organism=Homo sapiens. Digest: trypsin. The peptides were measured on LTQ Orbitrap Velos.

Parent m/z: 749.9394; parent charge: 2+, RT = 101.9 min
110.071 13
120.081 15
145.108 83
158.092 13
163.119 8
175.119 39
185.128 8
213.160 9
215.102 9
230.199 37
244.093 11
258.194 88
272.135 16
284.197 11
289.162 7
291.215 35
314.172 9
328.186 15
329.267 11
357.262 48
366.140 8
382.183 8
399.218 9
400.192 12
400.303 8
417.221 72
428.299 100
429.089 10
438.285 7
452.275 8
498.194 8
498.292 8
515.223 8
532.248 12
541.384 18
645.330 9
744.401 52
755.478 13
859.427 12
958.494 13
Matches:
1. [+144.1021]-LVAIVDVIDQNR 99%
Modified residues: an iTRAQ 4-plex tag on the N-terminus
Chemical formula: C63[13C]3H115N18[15N]O20
Share of listed intensity explained: 84%
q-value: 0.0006
Neutral mass: 1497.864 Da
Order not fixed by the main ion series: none
Peak labels:
- intact tag, 145.108
- y1-NH3, 158.092
- y1, 175.119
- int. AI, 185.128
- int. IV, 213.160
- int. VD, 215.102
- a1, 230.199
- int. DQ, 244.093
- b1, 258.194
- y2-NH3, 272.135
- int. VAI, 284.197
- y2, 289.162
- int. VDV, 314.172
- int. IVD, 328.186
- a2, 329.267
- b2, 357.262
- y3-NH3, 400.192
- a3, 400.303
- y3, 417.221
- b3, 428.299
- y4-NH3, 515.223
- y4, 532.248
- b4, 541.384
- y5, 645.330
- y6, 744.401
- b6, 755.478
- y7, 859.427
- y8, 958.494